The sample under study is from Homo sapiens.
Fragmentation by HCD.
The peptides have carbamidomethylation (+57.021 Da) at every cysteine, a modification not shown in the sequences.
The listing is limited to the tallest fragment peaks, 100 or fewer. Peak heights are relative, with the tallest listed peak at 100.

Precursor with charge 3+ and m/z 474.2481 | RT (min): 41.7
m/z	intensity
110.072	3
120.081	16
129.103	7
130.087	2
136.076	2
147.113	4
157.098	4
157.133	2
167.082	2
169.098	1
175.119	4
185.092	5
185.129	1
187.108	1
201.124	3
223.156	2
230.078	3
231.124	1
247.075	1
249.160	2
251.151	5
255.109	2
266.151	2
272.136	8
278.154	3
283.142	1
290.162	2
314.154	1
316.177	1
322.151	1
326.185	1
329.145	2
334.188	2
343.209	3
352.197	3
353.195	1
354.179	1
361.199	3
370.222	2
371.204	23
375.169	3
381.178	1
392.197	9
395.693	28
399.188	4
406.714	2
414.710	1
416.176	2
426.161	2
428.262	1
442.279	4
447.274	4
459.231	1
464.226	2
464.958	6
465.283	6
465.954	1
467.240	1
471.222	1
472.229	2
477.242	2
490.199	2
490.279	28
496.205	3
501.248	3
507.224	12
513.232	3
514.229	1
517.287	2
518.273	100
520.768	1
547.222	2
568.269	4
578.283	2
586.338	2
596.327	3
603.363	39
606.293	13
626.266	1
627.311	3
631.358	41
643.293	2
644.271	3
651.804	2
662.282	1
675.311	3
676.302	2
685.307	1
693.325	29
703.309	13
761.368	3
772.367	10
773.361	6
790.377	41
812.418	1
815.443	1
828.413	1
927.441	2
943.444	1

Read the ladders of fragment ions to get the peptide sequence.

The precursor appears at m/z 474.2481 with charge 3+; its neutral mass is 1419.722 Da.

y ladder as read from the C-terminus, with water plus a proton (19.018) as the base:
y1 147.113: +128.095 = K
y2 278.154: +131.041 = M
y3 392.197: +114.043 = N
y4 507.224: +115.027 = D
y5 606.293: +99.069 = V
y6 693.325: +87.032 = S
y7 790.377: +97.052 = P
Remainder from the last y ion to MH+: 630.35 = an unresolved gap

b ions read from the N-terminal end; the starting point is a proton (1.007):
b2 272.136: +271.129 = possibly D + R (order not shown)
b3 371.204: +99.068 = V
b4 518.273: +147.069 = F
b5 631.358: +113.085 = L/I
b7 815.443: +184.085 = possibly P + S (order not shown)

Together the steps give <271.129>VFLPSVDNMK, with each open stretch written as its mass. I and L are not distinguished.

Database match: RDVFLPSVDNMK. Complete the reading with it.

271.129: RD, 271.128 by calculation
Total: 1419.718 Da calculated, 1419.722 Da from the precursor.

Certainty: 99%
Matched peaks: y1 +K 147.113, y2 +M 278.154, y3 +N 392.197, y4 +D 507.224, y5 +V 606.293, y6 +S 693.325, y7 +P 790.377, y7^2 395.693, b2 +RD 272.136, b3 +V 371.204, b4 +F 518.273, b5 +L 631.358, b7 +PS 815.443, y1-H2O 129.103, y1-NH3 130.087, y3-NH3 375.169, y4-NH3 490.199, y6-H2O 675.311, y6-NH3 676.302, y7-H2O 772.367, b2-NH3 255.109, b3-H2O 353.195, b3-NH3 354.179, b4-NH3 501.248, a3 343.209, a4 490.279, a5 603.363, int. PS-CO 157.098, int. PS-H2O 167.082, int. SV-H2O 169.098, int. PS 185.092, int. SV 187.108, int. DN 230.078, int. VDN 329.145, int. PSVD 399.188, int. SVDN 416.176, int. PSVDN 513.232, int. PSVDNM 644.271, F immonium 120.081